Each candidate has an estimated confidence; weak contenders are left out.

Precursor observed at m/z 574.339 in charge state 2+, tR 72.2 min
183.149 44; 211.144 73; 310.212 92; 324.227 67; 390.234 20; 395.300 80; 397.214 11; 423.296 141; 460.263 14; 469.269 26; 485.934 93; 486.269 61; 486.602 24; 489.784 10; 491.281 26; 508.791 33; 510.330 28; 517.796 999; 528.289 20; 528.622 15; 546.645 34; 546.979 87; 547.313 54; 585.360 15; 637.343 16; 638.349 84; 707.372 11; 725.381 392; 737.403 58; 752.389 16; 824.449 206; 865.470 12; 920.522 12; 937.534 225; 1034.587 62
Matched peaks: 390.234 y4 | 491.281 y5 | 638.349 y6 | 725.381 y7 | 824.449 y8 | 937.534 y9 | 469.269 y9(2+) | 1034.587 y10 | 517.796 y10(2+) | 211.144 b2 | 324.227 b3 | 423.296 b4 | 510.330 b5 | 707.372 y7-H2O | 460.263 y9-H2O(2+) | 508.791 y10-H2O(2+) | 183.149 a2 | 395.300 a4 | 310.212 int. PLV
Hits:
* IPLVSFTGSVK, 99%
Elemental formula: C54H90N12O15
Calculated mass: 1146.6649 Da
Intensity explained: 83%
Backbone bonds with an ion: 7 of 10
Observed mass: 1146.663 Da
Stretches of unproven order: G8-K11

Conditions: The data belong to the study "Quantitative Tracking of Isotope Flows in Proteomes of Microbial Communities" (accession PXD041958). Experimental condition: organism: acid mine drainage microbial community; material: biofilm; time: time point 0; setting: laboratory bioreactor, 40 °C, aerobic. Enzyme: trypsin. Instrument: LTQ Orbitrap Velos; fragmentation: CID.